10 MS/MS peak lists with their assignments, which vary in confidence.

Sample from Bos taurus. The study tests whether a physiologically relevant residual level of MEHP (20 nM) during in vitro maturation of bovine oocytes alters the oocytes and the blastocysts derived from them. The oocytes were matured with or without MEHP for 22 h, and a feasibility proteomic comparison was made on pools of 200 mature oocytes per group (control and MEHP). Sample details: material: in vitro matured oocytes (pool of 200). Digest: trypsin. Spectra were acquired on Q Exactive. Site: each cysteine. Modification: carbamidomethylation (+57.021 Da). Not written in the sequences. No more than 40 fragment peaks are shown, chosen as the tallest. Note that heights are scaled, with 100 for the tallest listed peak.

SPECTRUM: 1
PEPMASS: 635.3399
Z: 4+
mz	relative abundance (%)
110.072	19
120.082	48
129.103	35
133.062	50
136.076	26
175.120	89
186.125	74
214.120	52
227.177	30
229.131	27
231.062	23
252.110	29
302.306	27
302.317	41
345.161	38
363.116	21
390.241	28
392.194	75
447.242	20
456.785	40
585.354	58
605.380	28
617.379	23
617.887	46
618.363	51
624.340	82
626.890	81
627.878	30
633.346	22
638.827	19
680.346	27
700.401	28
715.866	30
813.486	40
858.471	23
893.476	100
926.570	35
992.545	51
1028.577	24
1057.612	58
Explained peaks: -
Assignment: not identified

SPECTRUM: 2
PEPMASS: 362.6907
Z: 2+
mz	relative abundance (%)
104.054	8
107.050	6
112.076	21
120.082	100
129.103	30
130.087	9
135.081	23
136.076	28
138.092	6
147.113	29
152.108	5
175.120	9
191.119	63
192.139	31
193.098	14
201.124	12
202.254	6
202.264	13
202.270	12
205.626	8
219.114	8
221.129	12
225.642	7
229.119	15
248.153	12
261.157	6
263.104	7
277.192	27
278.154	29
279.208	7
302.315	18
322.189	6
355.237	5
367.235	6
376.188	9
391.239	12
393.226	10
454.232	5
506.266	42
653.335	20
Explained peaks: -
Assignment: no confident match

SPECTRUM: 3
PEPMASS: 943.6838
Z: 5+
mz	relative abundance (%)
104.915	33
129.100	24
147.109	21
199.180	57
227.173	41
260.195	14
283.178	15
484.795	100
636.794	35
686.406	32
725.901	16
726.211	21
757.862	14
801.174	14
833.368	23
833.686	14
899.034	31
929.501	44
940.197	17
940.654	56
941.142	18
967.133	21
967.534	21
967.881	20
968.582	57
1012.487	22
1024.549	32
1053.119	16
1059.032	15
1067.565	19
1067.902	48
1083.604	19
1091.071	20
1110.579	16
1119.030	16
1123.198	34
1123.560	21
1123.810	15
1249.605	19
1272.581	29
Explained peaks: -
Assignment: unknown

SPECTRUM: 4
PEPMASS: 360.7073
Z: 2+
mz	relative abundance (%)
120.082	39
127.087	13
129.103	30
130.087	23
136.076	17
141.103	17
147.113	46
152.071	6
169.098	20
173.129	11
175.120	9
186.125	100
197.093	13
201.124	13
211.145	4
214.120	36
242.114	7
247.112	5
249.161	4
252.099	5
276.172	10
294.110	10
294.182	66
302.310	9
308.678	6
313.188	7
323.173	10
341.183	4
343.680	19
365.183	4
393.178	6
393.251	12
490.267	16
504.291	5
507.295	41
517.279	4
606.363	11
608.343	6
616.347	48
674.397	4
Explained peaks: -
Assignment: none found

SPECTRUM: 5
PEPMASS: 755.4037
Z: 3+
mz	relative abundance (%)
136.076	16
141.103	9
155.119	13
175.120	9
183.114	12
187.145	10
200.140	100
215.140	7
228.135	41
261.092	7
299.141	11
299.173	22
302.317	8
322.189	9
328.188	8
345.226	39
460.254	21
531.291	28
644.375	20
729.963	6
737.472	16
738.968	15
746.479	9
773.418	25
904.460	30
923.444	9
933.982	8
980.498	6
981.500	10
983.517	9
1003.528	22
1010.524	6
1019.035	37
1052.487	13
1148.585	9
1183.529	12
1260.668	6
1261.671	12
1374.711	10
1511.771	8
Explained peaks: -
Assignment: no peptide assigned

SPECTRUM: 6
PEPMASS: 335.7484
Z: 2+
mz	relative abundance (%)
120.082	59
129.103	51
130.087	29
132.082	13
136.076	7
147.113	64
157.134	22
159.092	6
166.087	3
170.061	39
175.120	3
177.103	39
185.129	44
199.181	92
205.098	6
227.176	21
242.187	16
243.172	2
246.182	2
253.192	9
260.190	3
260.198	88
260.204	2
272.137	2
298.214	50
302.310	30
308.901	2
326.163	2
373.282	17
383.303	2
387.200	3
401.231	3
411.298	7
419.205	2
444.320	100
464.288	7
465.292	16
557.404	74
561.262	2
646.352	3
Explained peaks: -
Assignment: not identified

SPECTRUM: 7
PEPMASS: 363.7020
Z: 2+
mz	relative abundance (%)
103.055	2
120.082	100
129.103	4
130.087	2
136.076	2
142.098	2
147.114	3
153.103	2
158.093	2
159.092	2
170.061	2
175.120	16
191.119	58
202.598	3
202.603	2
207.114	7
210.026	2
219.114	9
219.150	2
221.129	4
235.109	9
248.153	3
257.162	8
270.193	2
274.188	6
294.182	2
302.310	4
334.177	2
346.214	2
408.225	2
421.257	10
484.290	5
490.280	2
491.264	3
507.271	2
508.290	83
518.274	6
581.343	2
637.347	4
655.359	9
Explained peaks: -
Assignment: not identified

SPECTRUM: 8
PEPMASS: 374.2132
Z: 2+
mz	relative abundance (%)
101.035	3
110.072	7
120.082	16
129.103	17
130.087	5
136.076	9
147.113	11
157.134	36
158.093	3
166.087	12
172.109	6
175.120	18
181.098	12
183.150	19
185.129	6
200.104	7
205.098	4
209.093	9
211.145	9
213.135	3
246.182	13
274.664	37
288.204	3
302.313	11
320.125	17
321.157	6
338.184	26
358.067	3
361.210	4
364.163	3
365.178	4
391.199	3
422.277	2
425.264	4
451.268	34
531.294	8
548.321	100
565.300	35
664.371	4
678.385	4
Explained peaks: -
Assignment: unassigned

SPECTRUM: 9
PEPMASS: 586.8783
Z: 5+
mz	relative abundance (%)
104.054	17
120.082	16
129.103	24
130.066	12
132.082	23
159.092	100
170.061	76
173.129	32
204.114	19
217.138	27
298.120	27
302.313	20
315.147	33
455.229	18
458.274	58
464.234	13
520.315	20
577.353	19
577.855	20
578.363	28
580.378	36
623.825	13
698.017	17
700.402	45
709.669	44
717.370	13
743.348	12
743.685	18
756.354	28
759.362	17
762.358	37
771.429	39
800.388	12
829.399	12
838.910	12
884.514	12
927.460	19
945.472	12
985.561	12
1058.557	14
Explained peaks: 771.429 y6; 884.514 y7 +I; 985.561 y8 +T; 623.825 y10(2+) +TC; 709.669 y17(3+); 743.348 y18(3+) +T; 762.358 y19(3+) +G; 315.147 b2 +WQ; 129.103 y1-18; 298.120 b2-17; 104.054 Imm-M; 120.082 Imm-F; 159.092 Imm-W; 743.685 y18(3+)+i
Assignment: WQMSLGTSEDHQHFTCTIWRPQGK (probable, 90%)
PTMs: only the fixed ones | Source protein: Myeloid-derived growth factor (MYDGF, P62248) | Order taken from the database: W1-Q2, M3-L5, S8-F14, T15-C16, W19-K24

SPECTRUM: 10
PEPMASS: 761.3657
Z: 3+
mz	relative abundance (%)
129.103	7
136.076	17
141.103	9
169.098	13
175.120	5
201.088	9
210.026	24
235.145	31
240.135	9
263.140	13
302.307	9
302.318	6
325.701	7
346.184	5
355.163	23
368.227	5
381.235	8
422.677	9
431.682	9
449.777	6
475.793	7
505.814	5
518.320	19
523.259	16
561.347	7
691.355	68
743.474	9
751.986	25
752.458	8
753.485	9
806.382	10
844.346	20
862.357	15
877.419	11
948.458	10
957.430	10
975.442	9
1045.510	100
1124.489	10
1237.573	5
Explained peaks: 175.120 y1 +R; 346.184 y4 +GGG; 691.355 y7 +PFT; 806.382 y8 +D; 877.419 y9 +A; 948.458 y10 +A; 1045.510 y11 +P; 523.259 y11(2+); 263.140 b2 +YV; 1124.489 b12; 1237.573 b13 +L; 235.145 a2; 141.103 int. PA-28; 169.098 int. PA; 240.135 int. PAA; 355.163 int. PAAD; 136.076 Imm-Y
Assignment: YVPGSSSGSSNTLPAADPFTGGGR (probable, 90%)
PTMs: none | Source protein: Phospholipase A-2-activating protein (PLAA, A7Z055) | Order taken from the database: Y1-V2, P3-T12, P18-T20